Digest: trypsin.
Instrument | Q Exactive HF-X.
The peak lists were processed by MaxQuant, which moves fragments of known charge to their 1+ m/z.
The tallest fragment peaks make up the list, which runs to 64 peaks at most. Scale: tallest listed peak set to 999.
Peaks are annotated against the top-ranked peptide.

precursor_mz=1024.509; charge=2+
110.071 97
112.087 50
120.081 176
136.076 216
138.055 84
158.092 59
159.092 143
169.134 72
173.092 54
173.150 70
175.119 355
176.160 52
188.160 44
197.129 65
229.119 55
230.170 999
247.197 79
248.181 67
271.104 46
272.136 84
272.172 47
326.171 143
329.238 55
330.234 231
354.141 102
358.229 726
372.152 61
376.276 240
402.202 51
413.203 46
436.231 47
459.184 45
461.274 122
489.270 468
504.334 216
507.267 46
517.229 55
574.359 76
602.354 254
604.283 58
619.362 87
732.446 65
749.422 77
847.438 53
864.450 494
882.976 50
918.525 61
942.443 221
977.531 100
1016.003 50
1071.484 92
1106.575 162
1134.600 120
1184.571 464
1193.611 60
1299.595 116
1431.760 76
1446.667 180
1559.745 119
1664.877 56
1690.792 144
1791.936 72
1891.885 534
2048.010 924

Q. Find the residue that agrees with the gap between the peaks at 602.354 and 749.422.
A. The separation is 147.068, consistent with phenylalanine (F) at residue mass 147.068.

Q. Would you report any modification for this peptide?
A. Yes. To report: a TMT 6/10/11-plex tag on the N-terminus.

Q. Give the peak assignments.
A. 175.119 [y1 +R], 436.231 [y3 +FN], 507.267 [y4 +A], 942.443 [y8], 1071.484 [y9 +E], 1184.571 [y10 +L], 1299.595 [y11 +D], 1446.667 [y12 +F], 1559.745 [y13 +L], 1690.792 [y14 +M], 358.229 [b1 +(tmt)-Q], 489.270 [b2 +M], 602.354 [b3 +L], 749.422 [b4 +F], 864.450 [b5 +D], 977.531 [b6 +L], 1106.575 [b7 +E], 1193.611 [b8 +S], 158.092 [y1-NH3], 272.136 [y2-NH3], 604.283 [y5-NH3], 330.234 [a1], 461.274 [a2], 574.359 [a3], 1016.003 [p-NH3²⁺], 2048.010 [p], 229.119 [internal-DL], 112.087 [immonium R-NH3], 120.081 [immonium F], 136.076 [immonium Y], 230.170 [intact tag]

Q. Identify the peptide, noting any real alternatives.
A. (tmt)-QMLFDLESAYNAFNR
Confidence in the match: 0.99